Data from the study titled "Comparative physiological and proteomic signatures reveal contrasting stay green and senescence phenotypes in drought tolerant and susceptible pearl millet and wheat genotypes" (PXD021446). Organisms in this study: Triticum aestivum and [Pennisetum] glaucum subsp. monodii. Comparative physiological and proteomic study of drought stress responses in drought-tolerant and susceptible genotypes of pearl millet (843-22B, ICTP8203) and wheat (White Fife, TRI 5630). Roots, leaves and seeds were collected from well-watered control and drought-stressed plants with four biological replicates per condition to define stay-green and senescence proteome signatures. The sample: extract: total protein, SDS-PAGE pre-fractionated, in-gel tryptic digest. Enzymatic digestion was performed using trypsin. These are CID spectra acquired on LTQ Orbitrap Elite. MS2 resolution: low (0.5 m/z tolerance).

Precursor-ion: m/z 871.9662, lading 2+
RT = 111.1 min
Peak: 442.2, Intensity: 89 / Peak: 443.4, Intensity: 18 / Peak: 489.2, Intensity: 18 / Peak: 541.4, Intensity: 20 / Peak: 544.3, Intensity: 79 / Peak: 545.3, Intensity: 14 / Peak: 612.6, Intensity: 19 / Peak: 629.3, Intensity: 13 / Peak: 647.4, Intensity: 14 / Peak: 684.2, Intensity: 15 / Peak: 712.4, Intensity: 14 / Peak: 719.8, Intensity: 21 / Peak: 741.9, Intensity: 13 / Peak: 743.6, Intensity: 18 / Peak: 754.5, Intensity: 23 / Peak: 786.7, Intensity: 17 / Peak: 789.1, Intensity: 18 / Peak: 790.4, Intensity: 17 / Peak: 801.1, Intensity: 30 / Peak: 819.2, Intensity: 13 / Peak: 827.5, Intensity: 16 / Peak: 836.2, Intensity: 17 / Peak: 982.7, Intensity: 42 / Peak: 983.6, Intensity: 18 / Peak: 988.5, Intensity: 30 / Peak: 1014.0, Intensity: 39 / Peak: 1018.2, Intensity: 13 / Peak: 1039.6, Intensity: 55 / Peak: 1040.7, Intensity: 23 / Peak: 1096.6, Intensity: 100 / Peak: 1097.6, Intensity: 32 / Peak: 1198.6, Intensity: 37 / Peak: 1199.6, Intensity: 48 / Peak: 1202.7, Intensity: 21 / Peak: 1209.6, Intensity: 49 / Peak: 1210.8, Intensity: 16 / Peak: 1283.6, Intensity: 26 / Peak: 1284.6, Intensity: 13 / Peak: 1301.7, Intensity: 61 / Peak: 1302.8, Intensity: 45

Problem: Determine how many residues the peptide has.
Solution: 17 residues.

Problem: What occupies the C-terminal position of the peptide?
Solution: Arginine (R)

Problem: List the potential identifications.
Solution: DGTFLLGGPSWAVPLGR [99%]

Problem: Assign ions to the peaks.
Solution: y4 at 442.2, y5 at 541.4, y6 at 612.6, b6-H2O at 629.3, b6 at 647.4, y9 at 982.7, y9 isotope at 983.6, y10 at 1039.6, y10 isotope at 1040.7, y11 at 1096.6, y11 isotope at 1097.6, b12 at 1202.7, y12 at 1209.6, b13-H2O at 1283.6, b13-H2O isotope at 1284.6, b13 at 1301.7, b13 isotope at 1302.8

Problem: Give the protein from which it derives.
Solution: Peroxidase (LOC123135651, A0A3B6PH99, Triticum aestivum), residues 132 to 148; number of other genes with the same peptide: 3.